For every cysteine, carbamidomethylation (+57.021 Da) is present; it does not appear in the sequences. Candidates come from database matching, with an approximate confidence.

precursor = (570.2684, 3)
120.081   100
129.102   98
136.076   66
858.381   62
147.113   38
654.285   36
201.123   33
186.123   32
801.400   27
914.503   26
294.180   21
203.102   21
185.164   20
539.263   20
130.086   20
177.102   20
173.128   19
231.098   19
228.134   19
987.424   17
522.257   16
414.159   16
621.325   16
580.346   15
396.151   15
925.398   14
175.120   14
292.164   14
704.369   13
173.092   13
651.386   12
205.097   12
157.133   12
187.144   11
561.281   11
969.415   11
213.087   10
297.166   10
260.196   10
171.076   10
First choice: YKETVTEGFDNMFK
Estimated probability: 0.99
Modifications: none | Elemental formula: C77H113N17O25S | Calculated mass: 1707.7814 Da | Mass error: +1.1 ppm | Share of listed intensity explained: 70% | Protein match: Prostaglandin reductase 1 (A0A7M7PUE7) | Residues: 311-324
Peak labels: 147.113: y1, 294.180: y2, 539.263: y4, 654.285: y5, 858.381: y7, 987.424: y8, 292.164: b2, 522.257: b4, 621.325: b5, 129.102: y1-H2O, 130.086: y1-NH3, 969.415: y8-H2O, 704.369: b6-H2O, 173.128: int(TV-CO), 177.102: int(GF-CO), 201.123: int(TV), 203.102: int(ET-CO), 205.097: int(GF), 213.087: int(ET-H2O), 231.098: int(ET), 120.081: imm. F, 136.076: imm. Y

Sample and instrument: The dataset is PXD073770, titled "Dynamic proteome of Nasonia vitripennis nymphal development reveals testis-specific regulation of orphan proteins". Species of origin: Nasonia vitripennis. The peptides result from digestion with trypsin. Instrument of acquisition: Q Exactive HF.